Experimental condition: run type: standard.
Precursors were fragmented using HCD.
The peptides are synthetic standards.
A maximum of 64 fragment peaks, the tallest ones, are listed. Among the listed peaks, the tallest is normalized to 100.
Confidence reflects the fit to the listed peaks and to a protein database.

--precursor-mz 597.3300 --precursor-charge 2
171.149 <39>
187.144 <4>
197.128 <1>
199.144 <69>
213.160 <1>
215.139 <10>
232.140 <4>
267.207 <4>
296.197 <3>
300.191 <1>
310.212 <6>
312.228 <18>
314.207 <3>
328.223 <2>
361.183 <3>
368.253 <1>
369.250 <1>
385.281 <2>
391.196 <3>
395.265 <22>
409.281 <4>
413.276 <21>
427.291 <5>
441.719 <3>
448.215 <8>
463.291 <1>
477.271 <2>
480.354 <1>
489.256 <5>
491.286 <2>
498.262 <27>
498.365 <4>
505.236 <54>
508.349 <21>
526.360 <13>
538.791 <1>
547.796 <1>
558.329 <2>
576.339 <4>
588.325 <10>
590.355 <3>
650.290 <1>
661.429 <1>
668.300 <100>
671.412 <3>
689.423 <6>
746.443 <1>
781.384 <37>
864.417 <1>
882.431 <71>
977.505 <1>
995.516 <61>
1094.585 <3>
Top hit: VVITLYGSEGR
ID confidence: 0.99
Chemical formula: C53H88N14O17; Precursor mass error: +0.2 ppm; Share of listed intensity explained: 96%; Bonds covered: 9 of 10; Neutral mass: 1192.645 Da; Order taken from the database: G10-R11
Fragment ions:
  171.149 a2
  187.144 int. IT-CO
  197.128 int. IT-H2O
  199.144 b2
  213.160 int. VI
  215.139 int. IT
  232.140 y2
  296.197 int. VIT-H2O
  310.212 int. ITL-H2O
  312.228 b3
  314.207 int. VIT
  328.223 int. ITL
  361.183 y3
  385.281 a4
  391.196 y7++
  395.265 b4-H2O
  413.276 b4
  427.291 int. VITL
  441.719 y8++
  448.215 y4
  489.256 y9-H2O++
  491.286 int. ITLY
  498.262 y9++
  498.365 a5
  505.236 y5
  508.349 b5-H2O
  526.360 b5
  538.791 y10-H2O++
  547.796 y10++
  588.325 prec-H2O++
  650.290 y6-H2O
  661.429 a6
  668.300 y6
  671.412 b6-H2O
  689.423 b6
  746.443 b7
  781.384 y7
  864.417 y8-H2O
  882.431 y8
  977.505 y9-H2O
  995.516 y9
  1094.585 y10